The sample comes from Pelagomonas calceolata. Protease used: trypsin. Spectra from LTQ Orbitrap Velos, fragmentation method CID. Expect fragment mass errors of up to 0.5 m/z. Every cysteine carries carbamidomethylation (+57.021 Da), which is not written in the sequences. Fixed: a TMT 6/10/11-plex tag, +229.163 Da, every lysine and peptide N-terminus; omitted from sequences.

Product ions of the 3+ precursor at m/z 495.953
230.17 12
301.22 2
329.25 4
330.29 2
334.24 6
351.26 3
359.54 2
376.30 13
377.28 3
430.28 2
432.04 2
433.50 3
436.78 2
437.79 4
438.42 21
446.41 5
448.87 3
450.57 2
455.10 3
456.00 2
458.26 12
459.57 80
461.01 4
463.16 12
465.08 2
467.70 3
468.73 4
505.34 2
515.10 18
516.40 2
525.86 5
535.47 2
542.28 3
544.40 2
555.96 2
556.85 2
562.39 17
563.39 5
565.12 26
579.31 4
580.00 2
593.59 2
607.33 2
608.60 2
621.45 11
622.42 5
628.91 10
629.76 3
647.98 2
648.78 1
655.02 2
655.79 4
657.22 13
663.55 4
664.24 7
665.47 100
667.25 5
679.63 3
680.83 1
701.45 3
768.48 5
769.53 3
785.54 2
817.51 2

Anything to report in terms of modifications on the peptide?
No, none to report.

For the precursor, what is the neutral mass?
With 1.00728 as the proton mass, (m/z − 1.00728) × 3 = 1484.837 Da.

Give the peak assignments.
y6++ 515.10, y3 562.39, y1 376.30, b5++ 463.16, b2 458.26, b3 621.45, b3 isotope 622.42, y3 isotope 563.39, b4 768.48, y7++ 579.31, b1 329.25, y1 isotope 377.28, b4 isotope 769.53, b7++ 555.96, y3-H2O 544.40, y2 505.34

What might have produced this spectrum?
VEYFRGEK (99%)